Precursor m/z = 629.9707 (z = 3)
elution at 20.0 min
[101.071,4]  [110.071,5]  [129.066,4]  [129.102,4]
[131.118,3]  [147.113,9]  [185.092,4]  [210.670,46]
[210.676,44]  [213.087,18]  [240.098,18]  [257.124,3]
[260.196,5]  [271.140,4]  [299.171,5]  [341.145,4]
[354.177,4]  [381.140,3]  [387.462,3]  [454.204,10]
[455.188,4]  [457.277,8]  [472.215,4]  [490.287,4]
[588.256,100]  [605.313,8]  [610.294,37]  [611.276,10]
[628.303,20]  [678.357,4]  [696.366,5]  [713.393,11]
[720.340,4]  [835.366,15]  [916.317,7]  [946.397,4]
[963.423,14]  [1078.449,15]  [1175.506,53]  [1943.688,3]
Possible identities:
1. (+42.01)-TDGRIKPDQDDDTEIK, very high
PTMs: acetylation on the N-terminus | Molecular formula: C77H126N22O33 | Matched intensity: 56% | Cleavages seen: 10 of 15 | From protein: Histone acetyltransferase KAT6B (KAT6B, Q8WYB5) | Protein's organism: Homo sapiens | Neutral mass: 1886.890 Da
Peak labels: Q immonium (101.071) | y1-H2O (129.102) | y1 (147.113) | int(PD-CO) (185.092) | int(PD) (213.087) | y2 (260.196) | int(PDQ) (341.145) | b4-H2O (454.204) | b4-NH3 (455.188) | b4 (472.215) | y4 (490.287) | y10(2+) (588.256) | y5 (605.313) | b6-NH3 (696.366) | b6 (713.393) | y6 (720.340) | y7 (835.366) | y8-NH3 (946.397) | y8 (963.423) | y9 (1078.449) | y10 (1175.506)

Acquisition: The specimen is from Homo sapiens. Recorded for this sample: strain: U2OS; material: cells; extract: SUMO-modified peptides enriched; method: Q Exactive HF, fractionated; fraction: fraction 0. Fragmented by HCD.